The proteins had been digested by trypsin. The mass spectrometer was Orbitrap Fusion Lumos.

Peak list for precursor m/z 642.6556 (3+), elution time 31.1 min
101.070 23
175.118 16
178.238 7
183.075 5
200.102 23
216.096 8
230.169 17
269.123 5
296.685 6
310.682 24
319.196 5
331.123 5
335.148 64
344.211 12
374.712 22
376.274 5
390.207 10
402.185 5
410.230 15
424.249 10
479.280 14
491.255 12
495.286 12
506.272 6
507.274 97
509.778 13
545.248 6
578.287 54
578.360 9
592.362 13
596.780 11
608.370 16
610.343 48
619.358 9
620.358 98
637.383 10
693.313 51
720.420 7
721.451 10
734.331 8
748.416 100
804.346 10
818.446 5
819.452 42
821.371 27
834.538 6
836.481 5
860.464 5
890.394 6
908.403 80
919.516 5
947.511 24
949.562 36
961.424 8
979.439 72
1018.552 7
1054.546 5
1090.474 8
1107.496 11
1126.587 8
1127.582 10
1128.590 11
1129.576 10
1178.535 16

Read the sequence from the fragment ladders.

The precursor at m/z 642.6556, charge 3+, has a neutral mass of 1924.945 Da.

Reading from the C-terminal end, the y series starts at water plus a proton (19.018):
y1 175.118: +156.100 = R
y3 390.207: +215.089 = a mass that would fit N + T, or Q + S
y4 491.255: +101.048 = T
y5 578.287: +87.032 = S
y6 693.313: +115.026 = D
y7 821.371: +128.058 = Q
y8 908.403: +87.032 = S
y9 979.439: +71.036 = A
y10 1107.496: +128.057 = Q
y11 1178.535: +71.039 = A
From the final y ion to the whole peptide (MH+): 747.42 = unidentified residues

Take a proton (1.007) as the start and read the b series from the N-terminus:
b1 344.211: +343.204 = N with the terminal +229.16
b2 507.274: +163.063 = Y
b3 620.358: +113.084 = L/I
b4 748.416: +128.058 = Q
b5 819.452: +71.036 = A
b6 947.511: +128.059 = Q
b7 1018.552: +71.041 = A

Result: [+229.1629]-NYLQAQASQDST<gap 215.089>R, incomplete where a mass is shown. Mass does not tell L from I, so L stands for either.

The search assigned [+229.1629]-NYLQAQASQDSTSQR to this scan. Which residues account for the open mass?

SQ weighs 215.091, for the gap of 215.089.
The whole peptide comes to 1924.944 Da, against 1924.945 measured.

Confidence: very high, 99%
Ions assigned: imm(Q) 101.07, y1 175.12, int QA 200.10, int SQ 216.10, whole tag 230.17, int SQD 331.12, b1 344.21, y3 390.21, y7-18^2 402.19, a2 479.28, y4 491.26, b2 507.27, y10-18^2 545.25, y5 578.29, a3 592.36, b3 620.36, y6 693.31, a4 720.42, b4 748.42, y7-17 804.35, b5 819.45, y7 821.37, y8-18 890.39, y8 908.40, a6 919.52, b6 947.51, y9-18 961.42, y9 979.44, b7 1018.55, y10-17 1090.47, y10 1107.50, y11 1178.54